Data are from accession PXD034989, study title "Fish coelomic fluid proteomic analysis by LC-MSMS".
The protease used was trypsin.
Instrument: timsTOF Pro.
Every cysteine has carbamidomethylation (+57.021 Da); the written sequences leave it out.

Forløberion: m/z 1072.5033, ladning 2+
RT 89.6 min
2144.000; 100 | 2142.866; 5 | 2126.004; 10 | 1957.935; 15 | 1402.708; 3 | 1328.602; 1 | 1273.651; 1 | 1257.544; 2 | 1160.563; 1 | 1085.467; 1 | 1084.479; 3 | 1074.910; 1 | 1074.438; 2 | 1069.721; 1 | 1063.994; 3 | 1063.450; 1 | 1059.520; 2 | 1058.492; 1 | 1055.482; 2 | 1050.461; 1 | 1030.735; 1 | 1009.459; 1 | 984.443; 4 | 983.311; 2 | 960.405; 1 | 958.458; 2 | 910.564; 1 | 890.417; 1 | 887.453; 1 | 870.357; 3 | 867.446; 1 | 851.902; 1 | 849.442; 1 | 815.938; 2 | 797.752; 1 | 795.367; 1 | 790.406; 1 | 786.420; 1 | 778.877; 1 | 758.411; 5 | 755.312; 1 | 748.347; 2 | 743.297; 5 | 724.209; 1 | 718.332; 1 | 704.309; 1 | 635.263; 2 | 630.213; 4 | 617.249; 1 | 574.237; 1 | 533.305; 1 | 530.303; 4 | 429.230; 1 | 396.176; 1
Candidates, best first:
  ADPEGCIQLCLEEVANGLR - fairly confident
Modified residues: only the fixed ones
Elemental formula: C88H146N26O32S2
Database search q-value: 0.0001
Order taken from the database: A1-D2, P3-C6, C10-L11, E13-V14, A15-R19
Identified fragments:
530.303,y5
630.213,b6
743.297,b7
758.411,y7
887.453,y8
984.443,b9
1063.994,precursor-NH3²⁺
1160.563,y10
1257.544,b11
1273.651,y11
1957.935,y17
2144.000,precursor
Probably mixed in: TAFDEAIAELDTLNEDSYK (2+, m/z 1073.00): b6 635.263, b7 748.347, y6 755.312, y9 1084.479